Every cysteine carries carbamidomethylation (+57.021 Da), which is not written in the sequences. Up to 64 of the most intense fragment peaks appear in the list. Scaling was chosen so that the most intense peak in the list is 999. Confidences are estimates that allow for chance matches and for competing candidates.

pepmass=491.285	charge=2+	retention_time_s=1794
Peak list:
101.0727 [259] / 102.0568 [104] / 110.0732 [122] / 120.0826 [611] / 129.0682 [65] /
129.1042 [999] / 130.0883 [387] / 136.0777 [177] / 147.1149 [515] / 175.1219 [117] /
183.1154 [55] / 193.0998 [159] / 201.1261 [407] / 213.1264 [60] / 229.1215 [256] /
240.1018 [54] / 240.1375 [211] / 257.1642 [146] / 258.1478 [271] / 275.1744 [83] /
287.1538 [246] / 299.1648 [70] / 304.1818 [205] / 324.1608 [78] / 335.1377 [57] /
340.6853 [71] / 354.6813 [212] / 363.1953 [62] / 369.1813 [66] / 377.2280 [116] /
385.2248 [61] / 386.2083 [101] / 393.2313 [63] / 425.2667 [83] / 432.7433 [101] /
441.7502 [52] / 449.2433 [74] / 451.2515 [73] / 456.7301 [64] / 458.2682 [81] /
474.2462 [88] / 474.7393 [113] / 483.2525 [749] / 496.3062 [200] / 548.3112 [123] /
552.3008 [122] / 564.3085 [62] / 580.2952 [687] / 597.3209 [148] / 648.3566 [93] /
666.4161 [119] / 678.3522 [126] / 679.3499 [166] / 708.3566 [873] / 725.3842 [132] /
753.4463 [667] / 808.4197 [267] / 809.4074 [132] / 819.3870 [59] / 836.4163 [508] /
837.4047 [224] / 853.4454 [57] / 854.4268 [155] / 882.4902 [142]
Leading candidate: VESGIAHIR [99%]
Chemical formula: C42H72N14O13; Calculated monoisotopic mass: 980.5403 Da; Explained intensity: 19%; Bond coverage: 6 of 8; Neutral mass: 980.555 Da; Specificity: one end was not made by the enzyme; Order not shown by the fragments: G4-I5, H7-I8
Fragment ions:
- 753.4463: y7
- 201.1261: a2
- 229.1215: b2
- 496.3062: y4
- 882.4902: y8
- 110.0732: Imm-H
- 666.4161: y6
- 175.1219: y1
- 377.2280: y7²⁺
- 102.0568: Imm-E
- 432.7433: y8-H2O²⁺
- 425.2667: y3
- 441.7502: y8²⁺

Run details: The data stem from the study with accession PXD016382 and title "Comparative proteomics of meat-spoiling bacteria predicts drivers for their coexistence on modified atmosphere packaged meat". Conditions of this sample: material: bacterial cells; medium: meat simulation medium; time: exponential growth phase. Protein digestion was performed with trypsin. The peptide ions were fragmented by HCD; the mass spectrometer was Q Exactive HF-X.